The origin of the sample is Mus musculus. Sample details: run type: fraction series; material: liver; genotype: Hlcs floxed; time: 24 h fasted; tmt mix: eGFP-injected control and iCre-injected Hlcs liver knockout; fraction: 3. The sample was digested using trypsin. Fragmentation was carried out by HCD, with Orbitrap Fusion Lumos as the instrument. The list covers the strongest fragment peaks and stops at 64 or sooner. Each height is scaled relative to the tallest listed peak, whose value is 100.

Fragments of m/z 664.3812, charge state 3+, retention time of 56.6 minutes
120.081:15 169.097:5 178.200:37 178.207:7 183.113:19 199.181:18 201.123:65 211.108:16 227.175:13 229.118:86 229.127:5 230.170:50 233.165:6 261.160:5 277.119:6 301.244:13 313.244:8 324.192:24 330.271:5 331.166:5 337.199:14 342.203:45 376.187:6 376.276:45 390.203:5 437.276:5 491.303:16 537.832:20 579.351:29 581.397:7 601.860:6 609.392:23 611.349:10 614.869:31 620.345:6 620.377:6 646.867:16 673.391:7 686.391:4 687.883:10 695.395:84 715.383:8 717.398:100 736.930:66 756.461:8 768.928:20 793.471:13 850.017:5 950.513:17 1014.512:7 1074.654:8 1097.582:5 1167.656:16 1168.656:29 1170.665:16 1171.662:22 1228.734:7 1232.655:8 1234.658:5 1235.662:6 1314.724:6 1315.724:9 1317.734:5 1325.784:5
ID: EVLLFPAM[Oxidation]K[TMT6plex]PEDK[TMT6plex]
Confidence: 0.99
PTMs: oxidation on M8, a TMT 6/10/11-plex tag on K9 and a TMT 6/10/11-plex tag on K13
Molecular formula: C86[13C]8H153N17[15N]2O25S
Calculated monoisotopic mass: 1990.1215 Da
Matched intensity: 69%
Bonds covered: 11 of 12
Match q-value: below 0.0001
Source protein: Lysine--tRNA ligase (Kars1, Q99MN1)
Residues: 564-576
Precursor neutral mass: 1990.122 Da
What each peak is:
mz,ion
120.081,imm(F)
169.097,int. PA
199.181,int. LL-CO
201.123,a2
211.108,b2-H2O
227.175,int. LL
229.118,b2
230.170,tag ion
233.165,int. LF-CO
261.160,int. LF
324.192,b3-H2O
342.203,b3
376.276,y1
437.276,b4-H2O
491.303,y2
537.832,y5^2
579.351,y6-CH4SO^2
611.349,y6^2
614.869,y7-CH4SO^2
620.345,y3
646.867,y7^2
673.391,int. PAM[Oxidation]K[TMT6plex]
695.395,y8^2
717.398,y4
736.930,y9-CH4SO^2
768.928,y9^2
1074.654,y5
1228.734,y7-CH4SO
1325.784,y8-CH4SO